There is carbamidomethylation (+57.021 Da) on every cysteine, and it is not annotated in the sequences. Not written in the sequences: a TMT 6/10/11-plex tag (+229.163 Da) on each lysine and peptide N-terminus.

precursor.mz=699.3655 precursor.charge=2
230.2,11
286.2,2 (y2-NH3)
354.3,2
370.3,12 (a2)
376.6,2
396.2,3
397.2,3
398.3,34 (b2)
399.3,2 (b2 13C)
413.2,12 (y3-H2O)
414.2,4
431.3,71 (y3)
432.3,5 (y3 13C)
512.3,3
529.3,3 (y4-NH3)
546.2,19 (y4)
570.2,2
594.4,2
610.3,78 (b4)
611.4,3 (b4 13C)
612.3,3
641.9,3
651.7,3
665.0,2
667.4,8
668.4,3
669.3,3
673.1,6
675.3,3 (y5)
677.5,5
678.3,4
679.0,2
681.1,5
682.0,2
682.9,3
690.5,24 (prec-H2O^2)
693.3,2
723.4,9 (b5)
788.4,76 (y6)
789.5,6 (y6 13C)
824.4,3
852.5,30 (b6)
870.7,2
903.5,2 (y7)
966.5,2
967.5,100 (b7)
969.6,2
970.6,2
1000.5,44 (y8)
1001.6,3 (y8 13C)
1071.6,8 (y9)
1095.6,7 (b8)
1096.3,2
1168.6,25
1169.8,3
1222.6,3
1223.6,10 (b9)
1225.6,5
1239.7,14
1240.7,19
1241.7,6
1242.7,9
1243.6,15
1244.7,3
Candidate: PAPDLEDQQR, probability 99%
Mods: only the fixed ones
Chemical formula: C56[13C]4H97N16[15N]O21
Mass error: +1.1 ppm
Explained intensity: 74%
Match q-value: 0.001
Protein's organism: Paratrimastix pyriformis
Residues the ladder does not order: none

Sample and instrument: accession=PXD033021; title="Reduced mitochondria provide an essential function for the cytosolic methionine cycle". The sample is from Paratrimastix pyriformis. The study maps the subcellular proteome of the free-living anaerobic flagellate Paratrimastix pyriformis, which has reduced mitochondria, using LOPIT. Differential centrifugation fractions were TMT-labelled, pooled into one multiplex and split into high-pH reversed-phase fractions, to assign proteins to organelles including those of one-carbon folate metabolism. Sample details: material: cells; tmt channels: differential centrifugation subcellular fractions (LOPIT). The protein sample was treated with trypsin for digestion. Tandem mass spectra were obtained on Orbitrap Fusion by means of CID fragmentation. Low-resolution MS/MS; allow 0.5 m/z on fragment masses.